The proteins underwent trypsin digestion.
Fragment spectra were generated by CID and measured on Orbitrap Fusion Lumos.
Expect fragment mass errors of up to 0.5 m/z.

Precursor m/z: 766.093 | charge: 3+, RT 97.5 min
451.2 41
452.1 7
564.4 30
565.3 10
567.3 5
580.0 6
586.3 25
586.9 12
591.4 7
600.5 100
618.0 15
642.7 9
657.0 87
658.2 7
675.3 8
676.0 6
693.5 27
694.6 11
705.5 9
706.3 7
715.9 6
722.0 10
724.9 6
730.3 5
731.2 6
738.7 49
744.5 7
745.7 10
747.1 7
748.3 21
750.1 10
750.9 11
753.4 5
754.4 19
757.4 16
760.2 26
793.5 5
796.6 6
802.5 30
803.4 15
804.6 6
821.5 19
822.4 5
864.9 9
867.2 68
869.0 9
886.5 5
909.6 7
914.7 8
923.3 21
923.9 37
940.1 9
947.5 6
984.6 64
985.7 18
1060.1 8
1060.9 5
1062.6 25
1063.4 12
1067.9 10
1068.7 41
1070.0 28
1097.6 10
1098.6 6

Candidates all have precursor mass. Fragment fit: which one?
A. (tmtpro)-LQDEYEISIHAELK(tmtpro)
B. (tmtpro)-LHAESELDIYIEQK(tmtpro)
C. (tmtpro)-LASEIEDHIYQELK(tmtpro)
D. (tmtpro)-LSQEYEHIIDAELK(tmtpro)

(tmtpro)-LASEIEDHIYQELK(tmtpro), choice C. Matched ions (b and y): 8 for A, 9 for B, 19 for C and 7 for D.

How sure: confident
Annotation: y1 at 451.2, y1 iso1 at 452.1, y2 at 564.4, y2 iso1 at 565.3, b8 2+ at 600.5, y7 2+ at 618.0, b9 2+ at 657.0, y3 at 693.5, y3 iso1 at 694.6, b4 at 705.5, b10 2+ at 738.7, parent-H2O 3+ at 760.2, y10 2+ at 796.6, b11 2+ at 802.5, y4 at 821.5, y4 iso1 at 822.4, b12 2+ at 867.2, b13-H2O 2+ at 914.7, b13 2+ at 923.9, y13 2+ at 940.1, b6 at 947.5, y5 at 984.6, y5 iso1 at 985.7, b7 at 1062.6, b7 iso1 at 1063.4, y6 at 1097.6, y6 iso1 at 1098.6